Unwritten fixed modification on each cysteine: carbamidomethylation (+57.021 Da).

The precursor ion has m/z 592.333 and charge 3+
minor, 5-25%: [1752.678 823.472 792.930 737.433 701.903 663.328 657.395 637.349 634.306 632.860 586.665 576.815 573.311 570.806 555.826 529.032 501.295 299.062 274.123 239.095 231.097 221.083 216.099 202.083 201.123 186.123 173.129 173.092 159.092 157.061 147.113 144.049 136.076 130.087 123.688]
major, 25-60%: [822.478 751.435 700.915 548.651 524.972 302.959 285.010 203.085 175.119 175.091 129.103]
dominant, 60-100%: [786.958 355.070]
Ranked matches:
#1 MAATSKEVARLETLVR, 90%
PTMs: none
Chemical formula: C75H135N23O24S
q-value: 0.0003
Neutral mass: 1773.977 Da
Order taken from the database: K6-V15
Peak labels:
y1: 175.119
y11++: 657.395
y12++: 700.915
y13++: 751.435
y13+++: 501.295
y14++: 786.958
y14+++: 524.972
y15++: 822.478
y15+++: 548.651
b2: 203.085
b3: 274.123
a2: 175.091

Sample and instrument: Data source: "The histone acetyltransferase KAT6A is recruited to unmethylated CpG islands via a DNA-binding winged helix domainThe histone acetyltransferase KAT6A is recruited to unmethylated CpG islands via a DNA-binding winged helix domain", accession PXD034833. Sampled organism(s): Homo sapiens. Peptides were generated by digestion with trypsin. MS2 spectra: HCD, acquired on Q Exactive HF.